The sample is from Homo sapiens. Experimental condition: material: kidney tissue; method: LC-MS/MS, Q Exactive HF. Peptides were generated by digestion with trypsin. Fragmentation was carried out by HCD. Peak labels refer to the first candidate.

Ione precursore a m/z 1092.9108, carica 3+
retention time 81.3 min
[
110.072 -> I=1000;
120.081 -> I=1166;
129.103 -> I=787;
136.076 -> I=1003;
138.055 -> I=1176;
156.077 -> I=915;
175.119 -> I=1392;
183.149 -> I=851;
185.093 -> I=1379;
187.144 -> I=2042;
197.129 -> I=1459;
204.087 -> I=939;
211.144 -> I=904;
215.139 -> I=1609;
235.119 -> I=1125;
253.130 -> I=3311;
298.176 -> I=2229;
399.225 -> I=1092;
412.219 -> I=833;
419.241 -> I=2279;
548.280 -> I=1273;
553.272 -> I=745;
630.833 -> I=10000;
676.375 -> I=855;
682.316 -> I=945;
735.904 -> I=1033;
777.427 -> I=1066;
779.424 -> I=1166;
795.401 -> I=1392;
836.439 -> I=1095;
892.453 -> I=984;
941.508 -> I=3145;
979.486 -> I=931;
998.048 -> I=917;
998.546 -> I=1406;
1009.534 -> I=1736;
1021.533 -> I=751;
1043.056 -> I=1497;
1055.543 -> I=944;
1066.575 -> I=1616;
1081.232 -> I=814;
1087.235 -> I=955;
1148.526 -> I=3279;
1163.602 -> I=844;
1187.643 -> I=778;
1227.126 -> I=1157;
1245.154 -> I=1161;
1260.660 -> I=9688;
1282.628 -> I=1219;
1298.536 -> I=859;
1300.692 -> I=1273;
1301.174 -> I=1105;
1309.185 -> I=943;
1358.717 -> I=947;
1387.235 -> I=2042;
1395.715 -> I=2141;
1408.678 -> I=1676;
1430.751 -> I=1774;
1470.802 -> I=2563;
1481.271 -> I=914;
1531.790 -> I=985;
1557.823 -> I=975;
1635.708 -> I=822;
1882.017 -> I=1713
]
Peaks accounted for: 175.119 -> y1, 419.241 -> y3, 548.280 -> y4, 676.375 -> y5, 777.427 -> y6, 1163.602 -> y10, 1260.660 -> y11, 630.833 -> y11^2, 1470.802 -> y13, 735.904 -> y13^2, 1557.823 -> y14, 779.424 -> y14^2, 836.439 -> y15^2, 1882.017 -> y17, 941.508 -> y17^2, 998.048 -> y18^2, 1066.575 -> y19^2, 1187.643 -> y21^2, 1245.154 -> y22^2, 1309.185 -> y23^2, 1358.717 -> y24^2, 1387.235 -> y25^2, 1430.751 -> y26^2, 1481.271 -> y27^2, 1531.790 -> y28^2, 1021.533 -> y28^3, 215.139 -> b2, 1282.628 -> b12, 1395.715 -> b13, 1301.174 -> b25^2, 197.129 -> b2-H2O, 298.176 -> b3-H2O, 399.225 -> b4-H2O, 187.144 -> a2, 1087.235 -> parent-NH3^3, 183.149 -> int LP-CO, 185.093 -> int SP, 211.144 -> int LP, 412.219 -> int PLNS, 110.072 -> imm H, 120.081 -> imm F, 998.546 -> y18^2 iso1
Candidate peptides:
1. LTTTSGVQDELHLPLNSPLPGSELTKEPFR: 99%
Elemental formula: C145H234N38O48 | Error: +2.1 ppm | Bonds covered: 21 of 29 | Protein: Integrator complex subunit 6 (INTS6, Q9UL03) | Neutral mass: 3275.711 Da | Stretches of unproven order: L1-T2, E10-L11, P14-L15, P18-L19, G21-L24, P28-F29